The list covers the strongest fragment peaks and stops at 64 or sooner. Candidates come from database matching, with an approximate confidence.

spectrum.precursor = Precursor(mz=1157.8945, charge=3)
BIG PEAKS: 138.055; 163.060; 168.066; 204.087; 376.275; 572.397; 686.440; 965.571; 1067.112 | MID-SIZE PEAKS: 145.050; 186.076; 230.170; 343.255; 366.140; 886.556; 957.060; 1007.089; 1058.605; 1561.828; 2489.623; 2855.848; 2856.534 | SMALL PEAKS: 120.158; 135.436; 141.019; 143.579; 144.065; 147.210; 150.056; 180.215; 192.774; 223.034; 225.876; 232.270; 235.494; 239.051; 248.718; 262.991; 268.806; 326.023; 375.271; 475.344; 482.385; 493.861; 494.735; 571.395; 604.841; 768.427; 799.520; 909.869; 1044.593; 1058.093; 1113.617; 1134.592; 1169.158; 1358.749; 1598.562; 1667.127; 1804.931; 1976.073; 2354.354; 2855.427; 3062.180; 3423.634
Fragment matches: {"HexNAc fragment": 138.06, "HexNAc fragment": 144.07, "HexNAc-2H2O": 168.07, "HexNAc-H2O": 186.08, "HexNAc": 204.09, "intact tag": 230.17, "b1": 343.26, "HexHexNAc": 366.14, "y1": 376.28, "y2": 475.34, "y3": 572.40, "y4": 686.44, "y5": 799.52, "y6": 886.56, "Y0²⁺": 965.57, "b8": 1044.59, "Y1²⁺": 1067.11, "b9-H2O": 1113.62, "b11": 1358.75}
Call: [TMT6plex]-LSQGN[Glycan:HexNAc2Hex7]TTLSINPVK[TMT6plex] selected as M+1
Chance of being right: 90%
Other possibilities: none
Modifications: a TMT 6/10/11-plex tag on the N-terminus, an N-glycan of composition HexNAc2Hex7 on N5 and a TMT 6/10/11-plex tag on K14
Matched intensity: 69%
Organism: Homo sapiens

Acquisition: This sample is of Homo sapiens origin. The sample: material: lung tissue; clinical group: never-smoker lung adenocarcinoma without EGFR or ALK alteration; extract: tryptic peptides, high-pH reversed-phase fraction, global proteome; fraction: 8. For digestion, trypsin was used. The measurements used Q Exactive as the mass spectrometer and HCD for fragmentation.